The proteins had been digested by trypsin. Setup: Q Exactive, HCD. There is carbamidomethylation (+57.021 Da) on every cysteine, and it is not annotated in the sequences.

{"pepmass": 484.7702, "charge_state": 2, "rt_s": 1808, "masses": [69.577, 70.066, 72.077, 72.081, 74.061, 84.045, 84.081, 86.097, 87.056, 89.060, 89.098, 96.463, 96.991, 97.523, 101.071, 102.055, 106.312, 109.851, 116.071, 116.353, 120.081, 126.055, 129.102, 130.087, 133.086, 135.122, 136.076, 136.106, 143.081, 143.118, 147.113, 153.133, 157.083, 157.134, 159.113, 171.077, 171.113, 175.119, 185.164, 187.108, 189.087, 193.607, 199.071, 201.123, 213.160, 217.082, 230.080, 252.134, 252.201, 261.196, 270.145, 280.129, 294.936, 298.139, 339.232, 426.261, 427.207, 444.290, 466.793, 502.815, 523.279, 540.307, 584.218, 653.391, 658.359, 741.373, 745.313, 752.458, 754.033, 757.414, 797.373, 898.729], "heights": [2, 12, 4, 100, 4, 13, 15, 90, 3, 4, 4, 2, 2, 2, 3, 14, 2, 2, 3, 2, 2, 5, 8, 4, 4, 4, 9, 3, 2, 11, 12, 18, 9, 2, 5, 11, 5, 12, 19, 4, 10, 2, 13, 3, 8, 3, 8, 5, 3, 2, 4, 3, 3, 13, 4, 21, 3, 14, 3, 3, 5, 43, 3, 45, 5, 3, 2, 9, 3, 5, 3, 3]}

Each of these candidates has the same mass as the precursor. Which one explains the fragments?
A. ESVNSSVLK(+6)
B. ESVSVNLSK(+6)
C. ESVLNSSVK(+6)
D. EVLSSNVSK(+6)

Best fit: C
In terms of matched b and y ions, the counts are 4 for A, 4 for B, 8 for C and 3 for D.

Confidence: 99%
Explained peaks:
72.081	imm V
84.045	imm E-H2O
86.097	imm L/I
87.056	imm N
102.055	a1
135.122	y1-H2O
136.106	y1-NH3
153.133	y1
159.113	int SV-CO
185.164	int VL-CO
187.108	int SV
189.087	a2
199.071	b2-H2O
213.160	int VL
217.082	b2
252.201	y2
298.139	b3-H2O
339.232	y3
426.261	y4
523.279	y5-NH3
540.307	y5
653.391	y6
752.458	y7